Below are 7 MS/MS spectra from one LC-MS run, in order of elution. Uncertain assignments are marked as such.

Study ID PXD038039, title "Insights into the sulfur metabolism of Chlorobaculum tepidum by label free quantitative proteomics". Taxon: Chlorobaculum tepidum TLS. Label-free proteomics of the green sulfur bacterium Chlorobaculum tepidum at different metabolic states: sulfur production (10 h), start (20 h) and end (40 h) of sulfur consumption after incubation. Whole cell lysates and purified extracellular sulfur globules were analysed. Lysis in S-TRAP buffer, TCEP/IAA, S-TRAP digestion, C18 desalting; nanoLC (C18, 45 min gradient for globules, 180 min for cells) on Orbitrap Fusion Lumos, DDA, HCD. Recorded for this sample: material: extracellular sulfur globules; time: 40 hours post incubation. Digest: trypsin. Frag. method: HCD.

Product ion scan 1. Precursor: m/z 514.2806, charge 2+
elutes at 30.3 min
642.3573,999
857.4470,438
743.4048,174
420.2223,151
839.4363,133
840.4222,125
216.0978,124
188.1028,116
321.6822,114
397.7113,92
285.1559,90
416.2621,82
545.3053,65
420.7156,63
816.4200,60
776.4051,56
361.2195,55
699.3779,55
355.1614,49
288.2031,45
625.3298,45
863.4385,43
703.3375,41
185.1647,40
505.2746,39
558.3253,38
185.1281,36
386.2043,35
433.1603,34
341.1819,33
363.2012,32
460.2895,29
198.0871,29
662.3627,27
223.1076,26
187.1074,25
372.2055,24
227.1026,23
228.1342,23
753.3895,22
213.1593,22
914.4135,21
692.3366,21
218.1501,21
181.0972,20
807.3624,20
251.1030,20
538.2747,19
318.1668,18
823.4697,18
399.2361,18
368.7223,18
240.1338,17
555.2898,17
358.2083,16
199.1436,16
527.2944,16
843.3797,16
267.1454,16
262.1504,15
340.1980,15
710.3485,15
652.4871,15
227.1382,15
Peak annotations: 188.1028: int NT-CO, 198.0871: int NT-H2O, 216.0978: int NT, 227.1026: int PE, 228.1342: int IN, 267.1454: b(3)-H2O, 285.1559: b(3), 288.2031: y(2), 321.6822: y(5) 2+, 355.1614: int PEQ, 358.2083: a(4), 363.2012: y(6)-H2O 2+, 372.2055: y(6) 2+, 386.2043: b(4), 399.2361: y(3)-NH3, 416.2621: y(3), 420.2223: y(7)-H2O 2+, 420.7156: y(7)-NH3 2+, 505.2746: p-H2O 2+, 527.2944: y(4)-H2O, 545.3053: y(4), 625.3298: y(5)-NH3, 642.3573: y(5), 743.4048: y(6), 839.4363: y(7)-H2O, 840.4222: y(7)-NH3, 857.4470: y(7)
Peptide call: GINTPEQLR [99%]

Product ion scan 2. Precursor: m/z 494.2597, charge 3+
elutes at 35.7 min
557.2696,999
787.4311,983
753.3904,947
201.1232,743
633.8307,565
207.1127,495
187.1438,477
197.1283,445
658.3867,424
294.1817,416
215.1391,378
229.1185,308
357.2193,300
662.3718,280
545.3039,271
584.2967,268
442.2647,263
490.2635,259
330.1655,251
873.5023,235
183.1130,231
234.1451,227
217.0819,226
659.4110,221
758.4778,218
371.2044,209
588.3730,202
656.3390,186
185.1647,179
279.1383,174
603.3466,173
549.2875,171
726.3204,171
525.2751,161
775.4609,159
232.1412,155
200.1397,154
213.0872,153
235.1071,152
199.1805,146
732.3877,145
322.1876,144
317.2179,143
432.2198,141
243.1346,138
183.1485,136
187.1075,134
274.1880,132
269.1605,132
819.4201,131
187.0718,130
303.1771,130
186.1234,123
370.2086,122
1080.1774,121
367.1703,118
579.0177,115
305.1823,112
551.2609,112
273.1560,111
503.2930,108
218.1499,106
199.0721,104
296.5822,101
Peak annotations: 200.1397: y(2)-H2O, 201.1232: y(2)-NH3, 218.1499: y(2), 305.1823: y(3), 490.2635: y(5), 603.3466: y(6), 732.3877: y(7), 819.4201: y(8)
Peptide call: TFKGEVSEIANSAK [90%]

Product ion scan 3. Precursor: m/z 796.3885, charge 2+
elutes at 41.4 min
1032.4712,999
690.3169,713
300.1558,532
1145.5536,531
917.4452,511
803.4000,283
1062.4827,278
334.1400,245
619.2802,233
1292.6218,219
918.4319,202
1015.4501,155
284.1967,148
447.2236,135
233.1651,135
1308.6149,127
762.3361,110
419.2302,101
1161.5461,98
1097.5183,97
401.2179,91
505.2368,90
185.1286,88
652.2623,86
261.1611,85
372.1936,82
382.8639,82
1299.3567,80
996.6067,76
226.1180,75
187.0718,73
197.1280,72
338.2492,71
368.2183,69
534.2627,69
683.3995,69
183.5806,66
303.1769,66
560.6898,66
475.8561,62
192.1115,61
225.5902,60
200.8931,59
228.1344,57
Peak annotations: 185.1286: int LA, 187.0718: int GE, 228.1344: int NL, 233.1651: int FI-CO, 261.1611: int FI, 300.1558: b(3), 334.1400: int GEF, 419.2302: a(4), 447.2236: b(4), 505.2368: y(4), 619.2802: y(5), 690.3169: y(6), 803.4000: y(7), 917.4452: y(8), 1015.4501: y(9)-NH3, 1032.4712: y(9), 1145.5536: y(10), 1292.6218: y(11)
Peptide call: LGEFIDNLANENSR [99%]

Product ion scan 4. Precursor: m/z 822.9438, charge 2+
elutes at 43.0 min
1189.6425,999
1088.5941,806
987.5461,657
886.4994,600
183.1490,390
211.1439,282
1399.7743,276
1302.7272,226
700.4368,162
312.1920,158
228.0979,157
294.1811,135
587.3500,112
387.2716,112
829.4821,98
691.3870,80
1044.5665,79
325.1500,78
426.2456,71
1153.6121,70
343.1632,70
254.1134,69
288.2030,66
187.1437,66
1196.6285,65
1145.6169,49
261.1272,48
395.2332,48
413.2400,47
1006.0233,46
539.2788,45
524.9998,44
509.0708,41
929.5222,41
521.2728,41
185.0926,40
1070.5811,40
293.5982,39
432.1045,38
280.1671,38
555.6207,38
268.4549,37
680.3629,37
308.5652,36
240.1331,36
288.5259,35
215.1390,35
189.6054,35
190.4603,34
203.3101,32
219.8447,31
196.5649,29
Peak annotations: 183.1490: int PL-CO, 187.1437: int LT-CO, 211.1439: int PL, 215.1390: int LT, 228.0979: b(3)-H2O, 288.2030: y(2), 294.1811: int PLT-H2O, 312.1920: int PLT, 325.1500: b(4)-H2O, 343.1632: b(4), 387.2716: y(3), 413.2400: int PLTT, 539.2788: b(6)-H2O, 587.3500: y(5), 691.3870: y(13)-H2O 2+, 700.4368: y(6), 829.4821: y(7), 886.4994: y(8), 987.5461: y(9), 1070.5811: y(10)-H2O, 1088.5941: y(10), 1189.6425: y(11), 1302.7272: y(12), 1399.7743: y(13)
Peptide call: SSAPLTTTGELAEVIR [99%]

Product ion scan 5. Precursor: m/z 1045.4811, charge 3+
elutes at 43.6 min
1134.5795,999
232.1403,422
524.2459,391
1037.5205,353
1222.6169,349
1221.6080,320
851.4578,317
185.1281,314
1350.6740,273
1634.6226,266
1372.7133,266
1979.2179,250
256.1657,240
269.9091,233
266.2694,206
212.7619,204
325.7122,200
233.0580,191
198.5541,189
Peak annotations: 185.1281: b(2), 232.1403: y(2), 256.1657: b(3), 524.2459: y(4), 851.4578: y(7), 1037.5205: y(9), 1134.5795: y(10), 1221.6080: y(11), 1222.6169: y(11) 13C
Peptide call: ALAAGADSVM[Oxidation]M[Oxidation]GSVFAGTDESPGETILYEGR [90%]

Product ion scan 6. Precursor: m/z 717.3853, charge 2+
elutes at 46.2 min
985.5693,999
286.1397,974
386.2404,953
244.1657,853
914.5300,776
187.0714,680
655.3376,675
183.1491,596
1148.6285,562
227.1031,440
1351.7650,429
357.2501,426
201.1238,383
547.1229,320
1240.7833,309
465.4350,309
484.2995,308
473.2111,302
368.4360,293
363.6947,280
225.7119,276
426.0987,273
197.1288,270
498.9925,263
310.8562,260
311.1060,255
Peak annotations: 187.0714: b(2), 286.1397: b(3), 914.5300: y(10), 985.5693: y(11), 1148.6285: y(12)
Peptide call: DAVYAGDIAAAVGLK [90%]

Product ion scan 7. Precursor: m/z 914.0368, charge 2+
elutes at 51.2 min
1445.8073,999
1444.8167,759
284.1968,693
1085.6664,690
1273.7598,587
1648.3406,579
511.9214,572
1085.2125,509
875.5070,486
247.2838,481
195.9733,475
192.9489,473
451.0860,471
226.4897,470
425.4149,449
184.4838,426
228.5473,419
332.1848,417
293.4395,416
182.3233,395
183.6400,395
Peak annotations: 284.1968: b(3), 1085.6664: y(11), 1273.7598: y(13), 1444.8167: y(15)
Peptide call: AVIVGNSTGGTLALLTALR [60%]